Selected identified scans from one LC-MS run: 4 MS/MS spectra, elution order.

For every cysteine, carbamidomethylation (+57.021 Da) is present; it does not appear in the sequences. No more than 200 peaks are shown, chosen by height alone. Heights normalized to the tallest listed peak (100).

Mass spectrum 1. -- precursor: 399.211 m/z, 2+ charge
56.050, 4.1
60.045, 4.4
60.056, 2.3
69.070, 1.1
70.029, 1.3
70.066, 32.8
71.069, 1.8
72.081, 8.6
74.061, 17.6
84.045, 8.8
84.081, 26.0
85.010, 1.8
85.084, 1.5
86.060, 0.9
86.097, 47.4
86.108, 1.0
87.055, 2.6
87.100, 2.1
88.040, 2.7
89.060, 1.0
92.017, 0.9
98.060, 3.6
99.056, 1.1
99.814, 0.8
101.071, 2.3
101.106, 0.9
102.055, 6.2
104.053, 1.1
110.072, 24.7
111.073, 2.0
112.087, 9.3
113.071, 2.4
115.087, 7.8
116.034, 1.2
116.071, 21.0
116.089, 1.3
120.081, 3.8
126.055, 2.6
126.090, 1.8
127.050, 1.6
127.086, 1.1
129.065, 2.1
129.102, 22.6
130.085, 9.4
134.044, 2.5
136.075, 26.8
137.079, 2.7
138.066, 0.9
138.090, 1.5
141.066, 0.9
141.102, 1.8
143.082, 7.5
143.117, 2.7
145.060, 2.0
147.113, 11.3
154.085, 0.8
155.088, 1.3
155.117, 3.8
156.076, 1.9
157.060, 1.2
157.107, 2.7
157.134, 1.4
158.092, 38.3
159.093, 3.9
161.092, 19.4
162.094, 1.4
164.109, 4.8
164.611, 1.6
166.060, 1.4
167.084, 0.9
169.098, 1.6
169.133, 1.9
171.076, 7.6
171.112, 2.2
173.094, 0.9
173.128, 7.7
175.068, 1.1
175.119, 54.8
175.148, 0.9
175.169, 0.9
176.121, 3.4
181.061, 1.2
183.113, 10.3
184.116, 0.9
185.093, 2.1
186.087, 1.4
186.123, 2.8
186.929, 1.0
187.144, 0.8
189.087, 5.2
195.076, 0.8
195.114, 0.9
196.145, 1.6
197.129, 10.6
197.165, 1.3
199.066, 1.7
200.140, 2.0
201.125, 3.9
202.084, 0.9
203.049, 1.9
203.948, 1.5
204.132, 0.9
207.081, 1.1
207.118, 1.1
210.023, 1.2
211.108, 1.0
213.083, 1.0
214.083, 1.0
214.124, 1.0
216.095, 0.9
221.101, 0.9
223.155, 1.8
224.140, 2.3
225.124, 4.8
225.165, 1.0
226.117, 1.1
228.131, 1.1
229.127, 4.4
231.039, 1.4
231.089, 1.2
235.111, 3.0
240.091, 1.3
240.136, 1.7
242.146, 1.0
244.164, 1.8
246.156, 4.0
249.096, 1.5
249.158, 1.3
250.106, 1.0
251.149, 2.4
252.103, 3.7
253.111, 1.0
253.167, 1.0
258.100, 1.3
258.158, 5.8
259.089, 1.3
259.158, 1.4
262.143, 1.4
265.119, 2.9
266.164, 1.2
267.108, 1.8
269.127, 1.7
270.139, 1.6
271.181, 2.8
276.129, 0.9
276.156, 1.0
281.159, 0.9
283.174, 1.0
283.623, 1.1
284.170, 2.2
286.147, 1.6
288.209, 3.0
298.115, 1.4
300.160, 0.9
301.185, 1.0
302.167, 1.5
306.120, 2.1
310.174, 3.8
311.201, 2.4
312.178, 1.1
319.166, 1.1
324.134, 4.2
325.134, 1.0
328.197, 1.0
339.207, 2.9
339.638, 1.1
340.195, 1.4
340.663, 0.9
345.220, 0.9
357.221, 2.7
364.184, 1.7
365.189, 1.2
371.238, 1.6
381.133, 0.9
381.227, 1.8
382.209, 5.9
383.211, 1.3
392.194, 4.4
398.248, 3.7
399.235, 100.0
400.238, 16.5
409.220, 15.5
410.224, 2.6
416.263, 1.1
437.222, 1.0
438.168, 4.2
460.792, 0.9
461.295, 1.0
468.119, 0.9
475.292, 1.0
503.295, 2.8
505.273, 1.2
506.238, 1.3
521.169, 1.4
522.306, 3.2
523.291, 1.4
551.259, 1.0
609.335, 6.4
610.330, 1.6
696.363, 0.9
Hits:
#1 TSSIYAR (0.98)
Intensity explained: 32%
Marked peaks: y1+ 175.119, imm(L/I) 86.097, y1-NH3+ 158.092, imm(Y) 136.075, a2+ 161.092, a1+ 74.061, y3+ 409.220, imm(R-NH3) 112.087, b2-H2O+ 171.076, y5+ 609.335, b2+ 189.087, y3-NH3+ 392.194, imm(S) 60.045, y2-NH3+ 229.127, y2+ 246.156, y1+ iso1 176.121, y4+ 522.306, y1-H2O+ 157.107, imm(Y) iso1 137.079, y3+ iso1 410.224, imm(L/I) iso1 87.100, SIY internal 364.184, a2+ iso1 162.094, y4-NH3+ 505.273, y6+ 696.363

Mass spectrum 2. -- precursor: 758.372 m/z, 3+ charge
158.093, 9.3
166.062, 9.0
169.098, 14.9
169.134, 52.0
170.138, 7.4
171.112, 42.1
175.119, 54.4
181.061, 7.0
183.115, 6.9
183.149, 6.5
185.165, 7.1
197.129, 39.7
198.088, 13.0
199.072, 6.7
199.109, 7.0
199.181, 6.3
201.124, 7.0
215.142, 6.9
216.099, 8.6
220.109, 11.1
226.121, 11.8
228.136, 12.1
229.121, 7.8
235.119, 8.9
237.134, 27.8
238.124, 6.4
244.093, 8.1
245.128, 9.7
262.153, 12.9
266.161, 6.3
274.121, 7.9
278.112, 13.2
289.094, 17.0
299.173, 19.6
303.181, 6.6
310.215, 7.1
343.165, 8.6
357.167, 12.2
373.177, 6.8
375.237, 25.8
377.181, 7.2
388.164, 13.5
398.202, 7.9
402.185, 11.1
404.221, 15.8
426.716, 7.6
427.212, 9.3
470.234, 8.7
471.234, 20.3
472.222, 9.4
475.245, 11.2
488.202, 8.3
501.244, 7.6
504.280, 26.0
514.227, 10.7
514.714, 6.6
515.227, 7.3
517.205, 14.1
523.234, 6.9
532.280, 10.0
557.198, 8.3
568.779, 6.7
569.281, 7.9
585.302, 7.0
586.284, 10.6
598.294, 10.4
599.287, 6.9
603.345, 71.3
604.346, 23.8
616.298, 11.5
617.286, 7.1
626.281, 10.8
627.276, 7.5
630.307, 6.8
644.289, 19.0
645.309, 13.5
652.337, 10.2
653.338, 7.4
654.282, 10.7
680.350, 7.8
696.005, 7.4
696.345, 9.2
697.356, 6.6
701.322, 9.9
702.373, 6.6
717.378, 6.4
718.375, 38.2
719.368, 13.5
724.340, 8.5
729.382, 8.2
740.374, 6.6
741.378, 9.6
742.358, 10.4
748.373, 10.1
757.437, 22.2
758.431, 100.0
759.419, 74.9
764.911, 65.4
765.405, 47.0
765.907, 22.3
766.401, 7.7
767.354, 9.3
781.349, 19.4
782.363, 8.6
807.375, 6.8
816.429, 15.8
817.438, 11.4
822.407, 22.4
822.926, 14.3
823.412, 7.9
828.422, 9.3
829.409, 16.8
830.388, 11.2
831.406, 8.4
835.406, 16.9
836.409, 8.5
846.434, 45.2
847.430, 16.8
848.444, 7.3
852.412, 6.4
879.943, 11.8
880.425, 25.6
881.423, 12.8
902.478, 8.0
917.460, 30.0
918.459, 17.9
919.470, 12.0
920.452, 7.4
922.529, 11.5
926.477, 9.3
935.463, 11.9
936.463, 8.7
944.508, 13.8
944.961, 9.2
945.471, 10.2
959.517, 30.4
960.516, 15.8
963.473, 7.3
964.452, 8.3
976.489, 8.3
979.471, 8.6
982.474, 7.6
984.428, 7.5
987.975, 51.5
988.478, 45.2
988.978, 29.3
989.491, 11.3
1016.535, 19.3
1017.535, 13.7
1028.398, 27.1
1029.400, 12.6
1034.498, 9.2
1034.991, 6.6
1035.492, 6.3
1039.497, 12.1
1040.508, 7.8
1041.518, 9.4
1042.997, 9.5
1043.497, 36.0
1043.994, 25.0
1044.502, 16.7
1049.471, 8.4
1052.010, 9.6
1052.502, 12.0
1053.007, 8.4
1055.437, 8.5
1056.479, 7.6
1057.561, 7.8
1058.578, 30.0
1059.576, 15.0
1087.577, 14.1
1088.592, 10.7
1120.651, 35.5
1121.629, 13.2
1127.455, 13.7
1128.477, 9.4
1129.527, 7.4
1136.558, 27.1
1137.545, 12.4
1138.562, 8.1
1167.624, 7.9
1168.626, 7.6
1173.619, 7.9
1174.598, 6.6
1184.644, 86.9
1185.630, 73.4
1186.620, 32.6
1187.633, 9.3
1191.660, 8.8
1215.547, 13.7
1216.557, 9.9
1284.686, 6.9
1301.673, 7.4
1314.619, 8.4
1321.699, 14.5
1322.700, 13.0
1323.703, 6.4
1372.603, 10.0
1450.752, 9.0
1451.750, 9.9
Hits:
#1 AVQSEDDARQDVIQDVEISR (0.99)
Intensity explained: 31%
Marked peaks: y5+ 603.345, y13++ 764.911, y1+ 175.119, y17++ 987.975, y17++ iso1 988.478, y7+ 846.434, b2+ 171.112, y6+ 718.375, y18-NH3++ 1043.497, y8+ 959.517, y9+ 1058.578, y17++ iso2 988.978, y4+ 504.280, y3+ 375.237, y18-NH3++ iso1 1043.994, y5+ iso1 604.346, y14++ 822.407, DARQ internal 471.234, b3+ 299.173, y7+ iso1 847.430, y7-NH3+ 829.409, y18-NH3++ iso2 1044.502, y8+ iso1 960.516, y9+ iso1 1059.576, b11+ 1215.547, y2+ 262.153, y16-H2O++ 935.463, y15++ 879.943, b11+ iso1 1216.557, y2-NH3+ 245.128, y18++ 1052.010, y18-H2O++ 1042.997, y1-NH3+ 158.093, y7-H2O+ 828.422, QDV internal 343.165, y17-NH3++ 979.471, b12+ 1314.619, y12++ 729.382, y10+ 1173.619, y11+ 1301.673
Probably co-isolated: VHKEDDGVPVICQVEHPAVTGNLQTQR/4 at m/z 757.38, with b2+ 237.134, y2+ 303.181, b7+ 781.349, y7+ 816.429, b8+ 880.425, y11+ 1184.644, y12+ 1321.699, y13+ 1450.752

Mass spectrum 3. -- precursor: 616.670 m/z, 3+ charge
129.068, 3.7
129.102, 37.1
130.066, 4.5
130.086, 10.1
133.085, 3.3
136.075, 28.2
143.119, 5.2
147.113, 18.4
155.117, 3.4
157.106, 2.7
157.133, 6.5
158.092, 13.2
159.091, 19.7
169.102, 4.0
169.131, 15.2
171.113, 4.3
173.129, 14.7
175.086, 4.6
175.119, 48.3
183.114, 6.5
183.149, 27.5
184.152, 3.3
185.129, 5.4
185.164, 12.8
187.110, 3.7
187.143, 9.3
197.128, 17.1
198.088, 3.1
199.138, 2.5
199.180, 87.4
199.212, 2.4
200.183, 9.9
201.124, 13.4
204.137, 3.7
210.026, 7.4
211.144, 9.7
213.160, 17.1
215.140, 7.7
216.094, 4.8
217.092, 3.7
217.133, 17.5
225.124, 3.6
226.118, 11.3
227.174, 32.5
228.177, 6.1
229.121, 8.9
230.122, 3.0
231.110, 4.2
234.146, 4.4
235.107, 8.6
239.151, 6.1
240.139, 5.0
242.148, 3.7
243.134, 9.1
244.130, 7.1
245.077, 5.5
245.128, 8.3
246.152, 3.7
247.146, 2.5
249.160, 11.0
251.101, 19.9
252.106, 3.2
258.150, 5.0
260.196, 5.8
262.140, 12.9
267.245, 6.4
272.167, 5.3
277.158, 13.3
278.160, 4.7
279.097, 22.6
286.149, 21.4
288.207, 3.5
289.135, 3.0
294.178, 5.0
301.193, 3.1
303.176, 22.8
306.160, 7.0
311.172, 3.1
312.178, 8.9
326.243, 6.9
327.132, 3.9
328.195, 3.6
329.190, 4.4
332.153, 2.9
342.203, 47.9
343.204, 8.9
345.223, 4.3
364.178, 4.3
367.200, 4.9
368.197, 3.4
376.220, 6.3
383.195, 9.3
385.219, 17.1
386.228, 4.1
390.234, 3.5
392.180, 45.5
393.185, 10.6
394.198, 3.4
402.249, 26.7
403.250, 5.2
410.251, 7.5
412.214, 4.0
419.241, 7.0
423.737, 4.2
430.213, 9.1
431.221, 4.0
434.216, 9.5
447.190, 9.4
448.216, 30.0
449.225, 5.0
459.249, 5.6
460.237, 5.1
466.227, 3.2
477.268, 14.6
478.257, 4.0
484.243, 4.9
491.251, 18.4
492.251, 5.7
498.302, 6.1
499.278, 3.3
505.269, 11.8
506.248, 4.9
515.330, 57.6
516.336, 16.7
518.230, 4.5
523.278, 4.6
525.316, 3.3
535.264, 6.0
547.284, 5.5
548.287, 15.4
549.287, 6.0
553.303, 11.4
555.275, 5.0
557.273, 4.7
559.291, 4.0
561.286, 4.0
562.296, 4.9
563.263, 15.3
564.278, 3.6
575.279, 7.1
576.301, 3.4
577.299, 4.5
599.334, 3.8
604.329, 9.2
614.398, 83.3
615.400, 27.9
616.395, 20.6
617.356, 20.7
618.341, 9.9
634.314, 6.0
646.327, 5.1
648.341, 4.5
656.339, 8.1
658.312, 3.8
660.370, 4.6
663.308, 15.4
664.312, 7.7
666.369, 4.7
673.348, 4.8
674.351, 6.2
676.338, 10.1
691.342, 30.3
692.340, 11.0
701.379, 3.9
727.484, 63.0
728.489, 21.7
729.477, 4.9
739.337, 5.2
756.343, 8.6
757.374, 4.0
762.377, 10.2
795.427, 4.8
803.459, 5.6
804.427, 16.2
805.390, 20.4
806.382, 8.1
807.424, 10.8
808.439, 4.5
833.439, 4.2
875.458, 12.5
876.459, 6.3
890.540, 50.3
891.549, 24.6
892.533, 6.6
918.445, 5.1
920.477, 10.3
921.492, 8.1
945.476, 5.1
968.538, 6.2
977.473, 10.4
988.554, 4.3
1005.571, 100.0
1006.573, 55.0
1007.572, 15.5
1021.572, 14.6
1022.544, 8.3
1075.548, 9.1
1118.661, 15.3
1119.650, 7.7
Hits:
#1 VPFSDKVSLALGSVWDK (0.90)
Intensity explained: 13%
Marked peaks: y1-H2O+ 129.102, y6+ 691.342, y3+ 448.216, imm(W) 159.091, y1+ 147.113, b2+ 197.128, y7+ 804.427, a2+ 169.131, y2+ 262.140, y8+ 875.458, y6+ iso1 692.340, y1-NH3+ 130.086, y3-H2O+ 430.213, b6-H2O+ 656.339, y2-H2O+ 244.130, y8+ iso1 876.459, b6+ 674.351, y5+ 634.314, y4+ 547.284, y9+ 988.554, b9-H2O++ 478.257, b12-NH3++ 599.334, y7-NH3++ 394.198
Probably co-isolated: LLDYLVIVGAR/2 at m/z 616.38, with y1+ 175.119, b2+ 227.174, y3+ 303.176, b3+ 342.203, y5+ 515.330, y6+ 614.398, y7+ 727.484, y8+ 890.540, y9+ 1005.571, y10+ 1118.661

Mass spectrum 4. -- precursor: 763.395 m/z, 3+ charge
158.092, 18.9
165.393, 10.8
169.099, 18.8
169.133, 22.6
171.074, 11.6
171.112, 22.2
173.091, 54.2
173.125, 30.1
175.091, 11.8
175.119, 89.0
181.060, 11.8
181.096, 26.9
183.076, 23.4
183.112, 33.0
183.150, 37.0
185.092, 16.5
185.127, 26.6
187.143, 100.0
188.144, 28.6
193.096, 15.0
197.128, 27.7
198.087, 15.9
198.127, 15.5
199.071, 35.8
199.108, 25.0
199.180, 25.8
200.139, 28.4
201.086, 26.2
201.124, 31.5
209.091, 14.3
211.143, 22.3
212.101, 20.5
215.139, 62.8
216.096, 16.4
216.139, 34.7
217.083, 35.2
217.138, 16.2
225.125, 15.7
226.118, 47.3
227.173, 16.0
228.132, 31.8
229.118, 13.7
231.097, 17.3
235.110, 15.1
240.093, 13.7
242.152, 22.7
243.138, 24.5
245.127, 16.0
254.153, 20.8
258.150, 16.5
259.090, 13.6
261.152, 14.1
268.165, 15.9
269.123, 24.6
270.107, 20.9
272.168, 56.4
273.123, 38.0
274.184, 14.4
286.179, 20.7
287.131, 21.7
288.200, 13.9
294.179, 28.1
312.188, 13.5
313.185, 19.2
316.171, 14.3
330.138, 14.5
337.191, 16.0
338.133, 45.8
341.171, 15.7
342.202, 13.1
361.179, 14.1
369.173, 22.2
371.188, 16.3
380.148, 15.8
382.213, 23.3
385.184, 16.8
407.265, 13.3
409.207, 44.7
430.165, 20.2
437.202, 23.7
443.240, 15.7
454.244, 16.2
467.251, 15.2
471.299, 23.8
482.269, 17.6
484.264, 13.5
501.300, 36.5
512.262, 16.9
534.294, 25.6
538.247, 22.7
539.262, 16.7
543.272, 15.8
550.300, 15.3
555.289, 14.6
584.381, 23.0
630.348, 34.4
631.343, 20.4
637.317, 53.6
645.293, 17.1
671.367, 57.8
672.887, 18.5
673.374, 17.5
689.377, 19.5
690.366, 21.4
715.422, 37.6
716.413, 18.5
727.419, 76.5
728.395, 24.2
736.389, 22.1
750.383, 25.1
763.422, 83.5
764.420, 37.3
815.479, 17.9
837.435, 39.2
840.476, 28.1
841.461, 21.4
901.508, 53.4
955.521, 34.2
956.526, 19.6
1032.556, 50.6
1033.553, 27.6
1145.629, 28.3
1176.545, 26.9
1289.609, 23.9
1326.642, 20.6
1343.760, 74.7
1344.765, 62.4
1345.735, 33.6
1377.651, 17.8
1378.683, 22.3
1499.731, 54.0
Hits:
#1 EASEEQSALPTLMSVMLAKPR (0.90)
Intensity explained: 19%
Marked peaks: y1+ 175.119, y12+ 1343.760, y12+ iso1 1344.765, y2+ 272.168, a2+ 173.091, y8+ 901.508, y9+ 1032.556, y6+ 715.422, y10+ 1145.629, y9+ iso1 1033.553, b2+ 201.086, y4+ 471.299, b2-H2O+ 183.076, y5+ 584.381, b3-H2O+ 270.107, y1-NH3+ 158.092

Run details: The specimen is from Mus musculus. The study asks how diabetes changes the retinal proteome and O-glycoproteome in mice. Retinas from streptozotocin-induced diabetic and vehicle-treated control mice were taken 12 weeks after injection and analysed by global GeLC-MS/MS proteomics, with a separate O-glycan enriched workflow. Sample details: strain: C57BL/6J; material: retina; extract: global proteome (no glycan enrichment). The protease here was trypsin. Mass spectrometer LTQ Orbitrap Velos, fragmentation HCD.